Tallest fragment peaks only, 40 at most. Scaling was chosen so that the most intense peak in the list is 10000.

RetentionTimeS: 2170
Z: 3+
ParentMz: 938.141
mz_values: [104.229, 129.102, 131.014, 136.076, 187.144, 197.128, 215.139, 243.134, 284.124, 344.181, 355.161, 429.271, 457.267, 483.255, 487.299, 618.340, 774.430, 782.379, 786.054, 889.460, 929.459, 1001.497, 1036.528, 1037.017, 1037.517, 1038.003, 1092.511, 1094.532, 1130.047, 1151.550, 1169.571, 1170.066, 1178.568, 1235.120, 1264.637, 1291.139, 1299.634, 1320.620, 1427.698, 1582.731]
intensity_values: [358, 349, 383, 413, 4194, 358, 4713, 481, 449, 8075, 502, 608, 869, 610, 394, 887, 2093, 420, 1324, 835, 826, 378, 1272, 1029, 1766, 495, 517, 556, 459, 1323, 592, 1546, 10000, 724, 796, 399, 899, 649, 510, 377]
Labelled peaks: 487.299 = y4, 618.340 = y5 +M, 774.430 = y7 +GV, 889.460 = y8 +D, 1036.528 = y9 +F, 1151.550 = y10 +D, 1264.637 = y11 +L, 1427.698 = y12 +Y, 1001.497 = y17++, 1037.017 = y18++ +A, 1094.532 = y19++ +D, 1130.047 = y20++ +A, 1178.568 = y21++ +P, 1235.120 = y22++ +I, 1299.634 = y23++ +E, 215.139 = b2 +TL, 344.181 = b3 +E, 457.267 = b4 +I, 129.102 = y1-H2O, 1169.571 = y21-H2O++, 1170.066 = y21-NH3++, 1291.139 = y23-NH3++, 197.128 = b2-H2O, 187.144 = a2, 429.271 = a4, 243.134 = LE internal, 284.124 = PAD internal, 355.161 = PADA internal, 483.255 = PADAK internal, 136.076 = immonium Y, 1037.517 = y18++ isotope
Best hit: TLEIPADAKGNQFYLDFDGVMSRPK
Reliability: confident
PTMs: none
Formula: C126H194N32O39S
Theoretical neutral mass: 2811.3902 Da
Bond coverage: 15 of 24
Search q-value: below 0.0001
Source protein: Glycoside hydrolase family 2 sugar binding (Amuc_0290, B2UMS6)
Position in protein: 248-272
Measured neutral mass: 2811.401 Da
Stretches of unproven order: T1-L2, K9-F13, G19-V20, S22-K25

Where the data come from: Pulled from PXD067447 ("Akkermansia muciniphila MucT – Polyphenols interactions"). The sample was taken from Akkermansia muciniphila ATCC BAA-835. Conditions of this sample: strain: MucT (ATCC BAA-835); material: cells; medium: basal medium; treatment: vehicle control; time: 21 h. Digestion of the proteins employed trypsin. Precursors were fragmented using HCD; instrument: Orbitrap Exploris 480.